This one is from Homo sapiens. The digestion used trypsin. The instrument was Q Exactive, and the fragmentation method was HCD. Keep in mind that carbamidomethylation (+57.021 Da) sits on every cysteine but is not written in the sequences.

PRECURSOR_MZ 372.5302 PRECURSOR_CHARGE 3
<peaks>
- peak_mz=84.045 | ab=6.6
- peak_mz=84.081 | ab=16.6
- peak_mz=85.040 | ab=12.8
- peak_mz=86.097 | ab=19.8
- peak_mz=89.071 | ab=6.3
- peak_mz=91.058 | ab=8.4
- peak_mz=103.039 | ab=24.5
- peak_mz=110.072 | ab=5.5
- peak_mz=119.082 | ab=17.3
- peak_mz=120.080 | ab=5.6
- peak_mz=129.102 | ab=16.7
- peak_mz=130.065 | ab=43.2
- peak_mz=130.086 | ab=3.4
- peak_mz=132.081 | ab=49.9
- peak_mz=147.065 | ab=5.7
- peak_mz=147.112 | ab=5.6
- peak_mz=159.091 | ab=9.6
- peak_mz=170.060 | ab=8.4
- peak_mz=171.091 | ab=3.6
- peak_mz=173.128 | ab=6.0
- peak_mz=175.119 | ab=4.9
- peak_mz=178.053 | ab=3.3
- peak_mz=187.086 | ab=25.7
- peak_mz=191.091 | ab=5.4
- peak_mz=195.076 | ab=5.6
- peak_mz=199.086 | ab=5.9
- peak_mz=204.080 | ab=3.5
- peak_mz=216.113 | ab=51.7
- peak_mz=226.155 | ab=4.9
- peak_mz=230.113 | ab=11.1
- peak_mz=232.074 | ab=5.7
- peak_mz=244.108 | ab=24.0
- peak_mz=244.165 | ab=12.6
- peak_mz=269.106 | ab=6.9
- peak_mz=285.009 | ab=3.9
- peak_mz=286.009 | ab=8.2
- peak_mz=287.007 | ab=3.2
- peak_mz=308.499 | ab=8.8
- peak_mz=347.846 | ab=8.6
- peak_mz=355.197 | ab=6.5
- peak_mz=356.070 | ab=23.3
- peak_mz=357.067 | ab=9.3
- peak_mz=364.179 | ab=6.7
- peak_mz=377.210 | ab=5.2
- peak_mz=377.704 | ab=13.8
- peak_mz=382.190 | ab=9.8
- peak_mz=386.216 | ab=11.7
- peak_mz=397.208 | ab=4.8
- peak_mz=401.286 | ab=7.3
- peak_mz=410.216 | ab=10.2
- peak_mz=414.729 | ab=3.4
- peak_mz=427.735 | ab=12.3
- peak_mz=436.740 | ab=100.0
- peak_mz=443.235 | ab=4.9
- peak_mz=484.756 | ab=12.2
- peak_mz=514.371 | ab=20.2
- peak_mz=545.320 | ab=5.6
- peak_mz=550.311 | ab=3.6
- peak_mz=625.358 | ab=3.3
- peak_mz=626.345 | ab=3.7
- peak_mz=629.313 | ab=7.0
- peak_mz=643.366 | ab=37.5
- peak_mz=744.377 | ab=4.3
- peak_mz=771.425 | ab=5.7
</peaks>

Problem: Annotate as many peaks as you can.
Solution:
| m/z | ion |
|---|---|
| 436.740 | y7^2 |
| 216.113 | a2 |
| 643.366 | y5 |
| 244.108 | b2 |
| 129.102 | y1-18 |
| 84.081 | immonium K-17 |
| 377.704 | y6-17^2 |
| 244.165 | y2 |
| 427.735 | y7-18^2 |
| 386.216 | y6^2 |
| 159.091 | immonium W |
| 84.045 | immonium Q-17 |
| 771.425 | y6 |
| 147.112 | y1 |
| 443.235 | int TQGR |
| 226.155 | y2-18 |
| 626.345 | y5-17 |
| 130.086 | y1-17 |

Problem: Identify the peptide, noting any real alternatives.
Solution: GWTQGRWPK (firm, 99%)

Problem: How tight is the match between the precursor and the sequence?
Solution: m/z (calc) = 372.5297; error = +1.4 ppm.